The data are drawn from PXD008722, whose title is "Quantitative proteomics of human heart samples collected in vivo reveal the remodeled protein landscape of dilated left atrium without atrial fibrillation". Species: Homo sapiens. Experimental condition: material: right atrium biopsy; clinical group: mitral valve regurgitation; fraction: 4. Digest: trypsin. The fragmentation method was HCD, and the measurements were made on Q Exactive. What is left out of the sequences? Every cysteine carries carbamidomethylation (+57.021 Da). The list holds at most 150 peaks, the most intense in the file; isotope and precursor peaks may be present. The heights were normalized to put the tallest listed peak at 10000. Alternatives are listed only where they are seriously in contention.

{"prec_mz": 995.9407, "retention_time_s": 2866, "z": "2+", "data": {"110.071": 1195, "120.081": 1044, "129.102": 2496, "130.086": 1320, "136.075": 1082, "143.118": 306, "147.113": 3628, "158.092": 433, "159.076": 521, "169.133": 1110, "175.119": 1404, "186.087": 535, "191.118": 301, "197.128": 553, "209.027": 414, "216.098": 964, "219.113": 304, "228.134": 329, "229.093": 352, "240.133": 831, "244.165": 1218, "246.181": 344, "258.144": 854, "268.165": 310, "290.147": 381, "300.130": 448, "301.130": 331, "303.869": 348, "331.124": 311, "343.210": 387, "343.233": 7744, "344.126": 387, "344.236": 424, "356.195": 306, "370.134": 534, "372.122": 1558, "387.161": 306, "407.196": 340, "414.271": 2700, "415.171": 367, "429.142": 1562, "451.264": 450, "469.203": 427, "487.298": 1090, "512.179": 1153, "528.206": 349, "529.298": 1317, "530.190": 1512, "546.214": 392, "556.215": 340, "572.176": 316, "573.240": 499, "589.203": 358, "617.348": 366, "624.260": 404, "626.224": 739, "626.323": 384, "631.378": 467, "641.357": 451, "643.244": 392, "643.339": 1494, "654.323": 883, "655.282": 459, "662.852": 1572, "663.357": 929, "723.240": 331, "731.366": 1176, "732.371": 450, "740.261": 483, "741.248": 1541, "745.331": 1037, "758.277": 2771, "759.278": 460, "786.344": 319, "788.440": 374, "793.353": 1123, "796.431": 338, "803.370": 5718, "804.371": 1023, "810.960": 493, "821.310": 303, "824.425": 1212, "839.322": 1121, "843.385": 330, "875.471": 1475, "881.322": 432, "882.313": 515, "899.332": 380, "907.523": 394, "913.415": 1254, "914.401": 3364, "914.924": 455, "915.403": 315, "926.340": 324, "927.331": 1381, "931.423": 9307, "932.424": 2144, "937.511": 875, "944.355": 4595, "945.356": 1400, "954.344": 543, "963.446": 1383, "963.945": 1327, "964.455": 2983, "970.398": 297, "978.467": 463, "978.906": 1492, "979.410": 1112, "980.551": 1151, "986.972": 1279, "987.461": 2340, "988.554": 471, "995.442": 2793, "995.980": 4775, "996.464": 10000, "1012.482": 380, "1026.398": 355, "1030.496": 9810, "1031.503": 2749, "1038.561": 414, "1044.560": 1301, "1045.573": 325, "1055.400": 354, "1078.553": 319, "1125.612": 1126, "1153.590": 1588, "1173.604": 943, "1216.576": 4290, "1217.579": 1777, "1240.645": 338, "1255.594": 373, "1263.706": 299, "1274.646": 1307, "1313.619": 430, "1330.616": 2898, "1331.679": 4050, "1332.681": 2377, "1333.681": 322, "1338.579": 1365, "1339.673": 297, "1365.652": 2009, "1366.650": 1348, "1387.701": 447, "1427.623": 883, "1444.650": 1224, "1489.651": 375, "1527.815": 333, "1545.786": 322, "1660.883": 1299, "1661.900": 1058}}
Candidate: CEVGTNNWVQCNDAPVK 99%
Mass error: -0.2 ppm | Share of listed intensity explained: 46% | From protein: Myomesin-2 (MYOM2, P54296) | Precursor neutral mass: 1989.867 Da | Residues the ladder does not order: C1-T5
Fragment assignments: 147.113 is y1 | 246.181 is y2 | 343.233 is y3 | 414.271 is y4 | 529.298 is y5 | 643.339 is y6 | 803.370 is y7 | 931.423 is y8 | 1030.496 is y9 | 1216.576 is y10 | 1330.616 is y11 | 1444.650 is y12 | 129.102 is y1-H2O | 130.086 is y1-NH3 | 786.344 is y7-NH3 | 913.415 is y8-H2O | 914.401 is y8-NH3 | 1012.482 is y9-H2O | 1427.623 is y12-NH3 | 793.353 is y14-NH3(2+) | 643.244 is b6-H2O | 758.277 is b7-NH3 | 944.355 is b8-NH3 | 159.076 is int GT | 169.133 is int PV-CO | 197.128 is int PV | 216.098 is int TN | 228.134 is int VQ | 229.093 is int NN | 240.133 is int VGT-H2O | 258.144 is int VGT | 268.165 is int APV | 301.130 is int NW | 387.161 is int GTNN | 415.171 is int NNW | 344.236 is y3+i | 759.278 is b7-NH3+i | 804.371 is y7+i | 915.403 is y8-NH3+i | 932.424 is y8+i | 945.356 is b8-NH3+i | 1031.503 is y9+i | 1217.579 is y10+i